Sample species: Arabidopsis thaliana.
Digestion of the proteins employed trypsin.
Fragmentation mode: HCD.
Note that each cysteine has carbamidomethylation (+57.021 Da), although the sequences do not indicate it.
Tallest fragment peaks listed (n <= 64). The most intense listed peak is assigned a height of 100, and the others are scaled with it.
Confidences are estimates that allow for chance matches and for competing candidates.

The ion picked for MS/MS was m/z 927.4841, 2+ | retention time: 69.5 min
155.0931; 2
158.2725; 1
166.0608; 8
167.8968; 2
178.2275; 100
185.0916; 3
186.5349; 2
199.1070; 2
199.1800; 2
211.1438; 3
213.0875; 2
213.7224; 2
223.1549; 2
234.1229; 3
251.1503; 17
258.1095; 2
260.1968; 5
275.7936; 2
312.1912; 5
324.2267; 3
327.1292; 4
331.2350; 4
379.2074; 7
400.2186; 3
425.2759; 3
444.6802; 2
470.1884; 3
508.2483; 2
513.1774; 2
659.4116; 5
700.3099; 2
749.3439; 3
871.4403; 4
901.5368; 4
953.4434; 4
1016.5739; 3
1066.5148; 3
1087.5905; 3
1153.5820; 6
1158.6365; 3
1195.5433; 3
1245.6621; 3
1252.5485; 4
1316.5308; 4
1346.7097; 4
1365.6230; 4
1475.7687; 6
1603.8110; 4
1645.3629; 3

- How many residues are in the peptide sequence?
  Number of residues: 18.

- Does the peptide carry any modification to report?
  No modification to report.

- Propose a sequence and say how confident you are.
  IHQETSAADLESGALALK
How sure: 99%

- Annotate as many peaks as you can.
  a2+	223.1549
b2+	251.1503
int(AAD)	258.1095
y2+	260.1968
y3+	331.2350
b3+	379.2074
b4+	508.2483
y7+	659.4116
b7-H2O+	749.3439
y9+	901.5368
b9+	953.4434
y10+	1016.5739
b10+	1066.5148
y11+	1087.5905
y12+	1158.6365
b11+	1195.5433
y13+	1245.6621
y14+	1346.7097
y15+	1475.7687
y16+	1603.8110

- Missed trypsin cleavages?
  None present.

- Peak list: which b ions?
  b2, b3, b4, b9, b10 and b11.

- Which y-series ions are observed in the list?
  y2, y3, y7, y9, y10, y11, y12, y13, y14, y15 and y16.